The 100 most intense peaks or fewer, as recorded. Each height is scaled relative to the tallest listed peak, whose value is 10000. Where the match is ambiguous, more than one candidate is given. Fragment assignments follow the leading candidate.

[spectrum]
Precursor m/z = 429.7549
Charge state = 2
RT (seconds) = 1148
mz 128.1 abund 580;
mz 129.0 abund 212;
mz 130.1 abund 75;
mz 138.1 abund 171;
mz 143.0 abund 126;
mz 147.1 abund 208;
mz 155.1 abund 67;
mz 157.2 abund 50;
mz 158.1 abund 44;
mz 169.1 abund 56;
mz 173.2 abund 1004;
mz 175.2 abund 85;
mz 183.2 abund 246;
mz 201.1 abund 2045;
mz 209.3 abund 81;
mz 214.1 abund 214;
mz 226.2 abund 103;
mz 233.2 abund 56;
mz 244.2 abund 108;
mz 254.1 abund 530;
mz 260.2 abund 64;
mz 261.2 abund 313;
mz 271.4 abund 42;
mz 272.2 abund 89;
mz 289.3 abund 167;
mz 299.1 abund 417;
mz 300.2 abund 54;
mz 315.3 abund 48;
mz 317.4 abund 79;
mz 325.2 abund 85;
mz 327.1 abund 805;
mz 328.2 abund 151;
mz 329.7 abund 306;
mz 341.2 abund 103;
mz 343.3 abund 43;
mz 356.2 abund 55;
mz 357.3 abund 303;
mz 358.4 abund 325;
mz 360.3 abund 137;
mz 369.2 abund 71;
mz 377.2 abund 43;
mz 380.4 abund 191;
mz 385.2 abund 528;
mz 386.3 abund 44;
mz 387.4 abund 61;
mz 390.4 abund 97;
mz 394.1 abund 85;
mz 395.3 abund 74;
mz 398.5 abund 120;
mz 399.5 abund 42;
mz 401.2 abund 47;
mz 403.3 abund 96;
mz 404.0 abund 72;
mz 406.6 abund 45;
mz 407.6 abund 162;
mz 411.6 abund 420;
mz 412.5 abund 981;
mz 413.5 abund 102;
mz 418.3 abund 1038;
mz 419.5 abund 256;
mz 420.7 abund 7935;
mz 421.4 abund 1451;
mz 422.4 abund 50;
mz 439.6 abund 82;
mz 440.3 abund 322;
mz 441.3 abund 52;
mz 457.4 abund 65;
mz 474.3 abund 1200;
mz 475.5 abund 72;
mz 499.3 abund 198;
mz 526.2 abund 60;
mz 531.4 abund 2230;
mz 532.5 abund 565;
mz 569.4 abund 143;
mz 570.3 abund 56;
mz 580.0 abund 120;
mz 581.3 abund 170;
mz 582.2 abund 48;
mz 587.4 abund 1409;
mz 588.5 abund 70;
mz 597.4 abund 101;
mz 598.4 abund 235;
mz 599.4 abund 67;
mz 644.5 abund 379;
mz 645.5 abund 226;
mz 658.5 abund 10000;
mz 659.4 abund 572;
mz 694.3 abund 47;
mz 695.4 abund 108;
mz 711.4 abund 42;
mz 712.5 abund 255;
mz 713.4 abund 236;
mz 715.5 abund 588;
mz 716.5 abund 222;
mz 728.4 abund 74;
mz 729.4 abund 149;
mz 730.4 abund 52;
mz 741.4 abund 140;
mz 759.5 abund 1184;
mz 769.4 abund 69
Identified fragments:
- 147.1: y1 +K
- 261.2: y2 +N
- 474.3: y4 +NV
- 587.4: y5 +I
- 658.5: y6 +A
- 329.7: y6++
- 759.5: y7 +T
- 201.1: b2 +VT
- 385.2: b4 +AI
- 598.4: b6 +NV
- 712.5: b7 +N
- 183.2: b2-H2O
- 254.1: b3-H2O
- 173.2: a2
- 357.3: a4
- 420.7: precursor-H2O++
- 386.3: b4 13C
- 475.5: y4 13C
- 588.5: y5 13C
- 599.4: b6 13C
- 659.4: y6 13C
Top hit: VTAINVNK 99%
Molecular formula: C37H67N11O12
Calculated monoisotopic mass: 857.4971 Da
Precursor error: -2.1 ppm
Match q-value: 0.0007
Precursor neutral mass: 857.495 Da

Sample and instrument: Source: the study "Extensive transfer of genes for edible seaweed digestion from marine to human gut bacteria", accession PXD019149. The material is from Bacteroides thetaiotaomicron. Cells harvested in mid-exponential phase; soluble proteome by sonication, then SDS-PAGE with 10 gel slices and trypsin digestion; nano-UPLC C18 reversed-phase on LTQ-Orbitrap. Conditions of this sample: strain: 3731. Digested with trypsin. Setup: LTQ Orbitrap Classic, CID. Fragment m/z values are accurate only to about 0.5.